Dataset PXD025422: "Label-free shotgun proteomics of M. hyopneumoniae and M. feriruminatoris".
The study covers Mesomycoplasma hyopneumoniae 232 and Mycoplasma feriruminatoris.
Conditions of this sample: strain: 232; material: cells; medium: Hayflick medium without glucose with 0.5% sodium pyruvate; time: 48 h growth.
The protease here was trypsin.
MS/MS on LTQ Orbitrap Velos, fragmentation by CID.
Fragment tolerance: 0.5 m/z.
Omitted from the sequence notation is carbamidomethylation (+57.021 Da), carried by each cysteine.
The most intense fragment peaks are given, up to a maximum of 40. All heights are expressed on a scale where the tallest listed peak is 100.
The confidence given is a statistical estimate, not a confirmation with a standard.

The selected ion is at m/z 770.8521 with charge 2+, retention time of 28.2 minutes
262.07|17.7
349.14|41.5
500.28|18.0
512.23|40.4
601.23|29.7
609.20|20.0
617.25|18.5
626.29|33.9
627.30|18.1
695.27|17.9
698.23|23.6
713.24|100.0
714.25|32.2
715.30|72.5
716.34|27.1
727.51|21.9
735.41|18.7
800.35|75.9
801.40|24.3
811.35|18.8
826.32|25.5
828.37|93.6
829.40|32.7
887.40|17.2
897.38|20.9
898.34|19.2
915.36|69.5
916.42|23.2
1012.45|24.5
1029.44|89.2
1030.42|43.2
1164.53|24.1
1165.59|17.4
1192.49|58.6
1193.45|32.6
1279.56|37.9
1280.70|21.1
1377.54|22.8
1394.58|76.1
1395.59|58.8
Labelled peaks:
  262.07 y2 +DK
  349.14 y3 +S
  512.23 y4 +Y
  626.29 y5 +N
  713.24 y6 +S
  826.32 y7 +L
  500.28 b4
  601.23 b5 +T
  715.30 b6 +N
  828.37 b7 +L
  915.36 b8 +S
  1029.44 b9 +N
  1192.49 b10 +Y
  1279.56 b11 +S
  1394.58 b12 +D
  609.20 y5-NH3
  695.27 y6-H2O
  698.23 b6-NH3
  811.35 b7-NH3
  897.38 b8-H2O
  1012.45 b9-NH3
  1377.54 b12-NH3
  887.40 a8
  1164.53 a10
  627.30 y5 13C
  714.25 y6 13C
  716.34 b6 13C
  829.40 b7 13C
  916.42 b8 13C
  1030.42 b9 13C
  1193.45 b10 13C
  1280.70 b11 13C
  1395.59 b12 13C
Rank 1: RDNNTNLSNYSDK - 99%
Elemental formula: C61H97N21O26
Theoretical neutral mass: 1539.6914 Da
Share of listed intensity explained: 87%
From protein: Uncharacterized protein (mhp493, Q600G2)